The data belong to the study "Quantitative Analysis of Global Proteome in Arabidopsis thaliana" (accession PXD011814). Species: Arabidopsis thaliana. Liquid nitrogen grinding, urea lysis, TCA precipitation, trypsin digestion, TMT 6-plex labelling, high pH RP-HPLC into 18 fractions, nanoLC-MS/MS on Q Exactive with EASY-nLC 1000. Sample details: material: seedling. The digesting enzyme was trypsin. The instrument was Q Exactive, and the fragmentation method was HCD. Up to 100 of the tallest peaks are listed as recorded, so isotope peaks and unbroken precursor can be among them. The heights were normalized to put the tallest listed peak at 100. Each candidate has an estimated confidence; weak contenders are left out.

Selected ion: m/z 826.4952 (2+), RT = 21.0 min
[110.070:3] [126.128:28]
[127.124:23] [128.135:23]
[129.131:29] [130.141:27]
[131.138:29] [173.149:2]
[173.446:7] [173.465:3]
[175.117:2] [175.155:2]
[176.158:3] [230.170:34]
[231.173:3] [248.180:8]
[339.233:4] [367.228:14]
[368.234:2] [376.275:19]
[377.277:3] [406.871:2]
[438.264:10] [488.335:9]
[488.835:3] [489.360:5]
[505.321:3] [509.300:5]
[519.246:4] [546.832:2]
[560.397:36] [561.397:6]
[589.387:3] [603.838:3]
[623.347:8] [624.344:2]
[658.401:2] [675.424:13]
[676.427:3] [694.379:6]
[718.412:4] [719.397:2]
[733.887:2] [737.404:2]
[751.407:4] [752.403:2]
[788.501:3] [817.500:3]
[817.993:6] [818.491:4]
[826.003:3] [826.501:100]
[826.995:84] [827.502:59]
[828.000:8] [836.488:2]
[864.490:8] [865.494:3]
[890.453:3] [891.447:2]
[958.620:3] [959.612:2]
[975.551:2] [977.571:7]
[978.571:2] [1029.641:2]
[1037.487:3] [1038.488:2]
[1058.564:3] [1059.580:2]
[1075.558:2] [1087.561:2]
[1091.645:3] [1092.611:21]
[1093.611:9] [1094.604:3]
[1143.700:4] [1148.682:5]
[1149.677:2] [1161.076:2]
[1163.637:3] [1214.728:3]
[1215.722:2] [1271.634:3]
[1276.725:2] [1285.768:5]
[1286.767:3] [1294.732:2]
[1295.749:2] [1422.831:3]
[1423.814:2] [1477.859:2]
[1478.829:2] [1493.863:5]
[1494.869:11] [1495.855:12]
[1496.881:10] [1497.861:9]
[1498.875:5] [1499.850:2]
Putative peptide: (tmt)-HAANAGLLN(deam)ALK(tmt)
Chance of being right: 0.99
Alternative assignments: n/a
Theoretical neutral mass: 1650.9823 Da; Explained intensity: 79%; Cleavages seen: 11 of 11; Observed mass: 1650.976 Da; Order taken from the database: none
Matched peaks: 376.275 is y1; 489.360 is y2; 560.397 is y3; 675.424 is y4; 788.501 is y5; 958.620 is y7; 1029.641 is y8; 1143.700 is y9; 1214.728 is y10; 1285.768 is y11; 367.228 is b1; 438.264 is b2; 509.300 is b3; 623.347 is b4; 694.379 is b5; 751.407 is b6; 864.490 is b7; 977.571 is b8; 1092.611 is b9; 1163.637 is b10; 1276.725 is b11; 658.401 is y4-NH3; 1075.558 is b9-NH3; 339.233 is a1; 817.500 is parent-H2O^2; 817.993 is parent-NH3^2; 826.501 is parent^2; 110.070 is imm H; 230.170 is intact tag; 126.128 is reporter; 127.124 is reporter; 128.135 is reporter; 129.131 is reporter; 130.141 is reporter; 131.138 is reporter; 231.173 is intact tag iso1; 368.234 is b1 iso1; 377.277 is y1 iso1; 561.397 is y3 iso1; 676.427 is y4 iso1; 818.491 is parent-NH3^2 iso1; 826.995 is parent^2 iso1; 827.502 is parent^2 iso2; 828.000 is parent^2 iso3; 865.494 is b7 iso1; 978.571 is b8 iso1; 1093.611 is b9 iso1; 1215.722 is y10 iso1; 1286.767 is y11 iso1